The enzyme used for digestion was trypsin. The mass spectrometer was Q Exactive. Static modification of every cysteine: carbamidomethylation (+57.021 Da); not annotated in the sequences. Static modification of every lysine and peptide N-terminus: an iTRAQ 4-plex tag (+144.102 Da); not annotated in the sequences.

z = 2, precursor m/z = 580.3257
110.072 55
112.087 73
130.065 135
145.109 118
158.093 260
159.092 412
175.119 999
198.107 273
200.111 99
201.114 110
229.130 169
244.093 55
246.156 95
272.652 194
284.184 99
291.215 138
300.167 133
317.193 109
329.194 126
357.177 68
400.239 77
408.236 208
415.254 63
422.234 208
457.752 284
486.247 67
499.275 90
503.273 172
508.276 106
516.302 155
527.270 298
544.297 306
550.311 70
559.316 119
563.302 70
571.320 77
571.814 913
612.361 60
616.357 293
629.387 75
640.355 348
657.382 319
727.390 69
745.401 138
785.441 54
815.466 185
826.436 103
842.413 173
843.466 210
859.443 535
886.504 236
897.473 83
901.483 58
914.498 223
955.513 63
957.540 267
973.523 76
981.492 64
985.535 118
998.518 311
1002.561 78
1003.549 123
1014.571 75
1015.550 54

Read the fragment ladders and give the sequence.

The precursor ion at m/z 580.3257 carries charge 2+, so its neutral mass is 1158.637 Da.

y ladder (C-terminus first), start = water + proton (19.018):
y1 175.119: +156.101 = R
y2 246.156: +71.037 = A
y3 317.193: +71.037 = A
y4 503.273: +186.080 = W
y5 616.357: +113.084 = L/I
y6 745.401: +129.044 = E
y7 859.443: +114.042 = N
End of the y ladder to MH+: 300.20 = R with the terminal +144.10

b series, N-terminal end first, starting from the mass of a proton (1.007):
b2 415.254: +414.247 = tentatively N + R, after taking off the terminal +144.10, order unknown
b3 544.297: +129.043 = E
b4 657.382: +113.085 = L/I
b5 843.466: +186.084 = W
b6 914.498: +71.032 = A
b7 985.535: +71.037 = A
From the last b ion up to MH+ less water: 156.10 = R

With a calculated mass of 1158.638 Da, RNELWAAR is the matched peptide. The masses do not tell L from I, so that choice is not read from the ladders.

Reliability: 99%
Annotation: y1 (175.119) | precursor-17^2 (571.814) | y7 (859.443) | Imm-W (159.092) | b4-17 (640.355) | b4 (657.382) | b3 (544.297) | b3-17 (527.270) | y5 (616.357) | b6^2 (457.752) | a7 (957.540) | y1-17 (158.093) | a6 (886.504) | b6 (914.498) | b5 (843.466) | b5^2 (422.234) | a5 (815.466) | y7-17 (842.413) | y4 (503.273) | y2-17 (229.130) | a3 (516.302) | y6 (745.401) | y3-17 (300.167) | b4^2 (329.194) | b7 (985.535) | tag ion (145.109) | y3 (317.193) | b5-17 (826.436) | y2 (246.156) | b6-17 (897.473) | precursor-18^2 (571.320) | a4 (629.387) | Imm-R-17 (112.087) | y6-18 (727.390) | internal NEL (357.177) | y4-17 (486.247) | b2 (415.254) | internal NE (244.093)